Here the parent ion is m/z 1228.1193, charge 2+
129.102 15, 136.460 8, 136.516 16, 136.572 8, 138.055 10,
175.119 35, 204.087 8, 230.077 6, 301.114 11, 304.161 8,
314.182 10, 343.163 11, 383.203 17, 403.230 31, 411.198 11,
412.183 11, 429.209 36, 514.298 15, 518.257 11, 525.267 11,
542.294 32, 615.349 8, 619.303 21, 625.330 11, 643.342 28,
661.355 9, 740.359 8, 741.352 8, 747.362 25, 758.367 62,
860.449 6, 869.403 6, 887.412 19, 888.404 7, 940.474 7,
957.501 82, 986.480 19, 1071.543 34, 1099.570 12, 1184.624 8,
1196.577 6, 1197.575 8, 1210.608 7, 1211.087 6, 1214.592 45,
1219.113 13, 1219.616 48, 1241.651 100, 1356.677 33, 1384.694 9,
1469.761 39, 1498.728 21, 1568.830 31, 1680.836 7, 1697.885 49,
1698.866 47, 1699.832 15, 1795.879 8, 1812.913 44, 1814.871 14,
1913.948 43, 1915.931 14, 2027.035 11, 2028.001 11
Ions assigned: y1+ at 175.12, y2+ at 304.16, y3+ at 403.23, y4+ at 518.26, y5+ at 619.30, y6+ at 747.36, y7+ at 860.45, y8+ at 957.50, y9+ at 1071.54, y10+ at 1184.62, y11+ at 1241.65, y12+ at 1356.68, y13+ at 1469.76, y14+ at 1568.83, y15+ at 1697.89, y16+ at 1812.91, y17+ at 1913.95, y18+ at 2027.04, b3+ at 314.18, b4+ at 429.21, b5+ at 542.29, b6+ at 643.34, b7+ at 758.37, b8+ at 887.41, b9+ at 986.48, b10+ at 1099.57, b11+ at 1214.59, b13+ at 1384.69, b14+ at 1498.73, y8-NH3+ at 940.47, y15-NH3+ at 1680.84, y16-NH3+ at 1795.88, b4-H2O+ at 411.20, b4-NH3+ at 412.18, b5-NH3+ at 525.27, b6-H2O+ at 625.33, b7-H2O+ at 740.36, b8-H2O+ at 869.40, b11-H2O+ at 1196.58, b11-NH3+ at 1197.58, a5+ at 514.30, a6+ at 615.35, p-H2O++ at 1219.11, p-NH3++ at 1219.62, internal ND at 230.08, internal AND at 301.11, internal NDI at 343.16
Candidates:
1. KANDITDEVLDGLNPIQTDVER (near certain)
Mods: none | Chemical formula: C103H171N29O40 | Precursor mass error: +0.1 ppm | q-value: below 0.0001 | From protein: Laminin subunit alpha-3 (LAMA3, Q16787) | Species: Homo sapiens | Neutral mass: 2454.224 Da | Stretches of unproven order: K1-N3

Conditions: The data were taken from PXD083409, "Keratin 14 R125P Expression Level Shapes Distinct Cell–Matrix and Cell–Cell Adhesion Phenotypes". Sample origin: Homo sapiens. Cells grown 72 h, crosslinked with DTBP, lysed in RIPA, cell bodies washed off, adhesion complexes scraped, acetone-precipitated, in-gel trypsin digested; nanoLC-MS/MS (UltiMate 3000, Q Exactive HF, 60 min gradient), Mascot/Scaffold spectral counting. Conditions of this sample: material: integrin adhesion complexes from keratinocytes; time: 72 h culture; extract: DTBP-crosslinked integrin adhesion complex isolation, in-gel trypsin digestion. The proteins underwent trypsin digestion. The measurements were made on Q Exactive HF.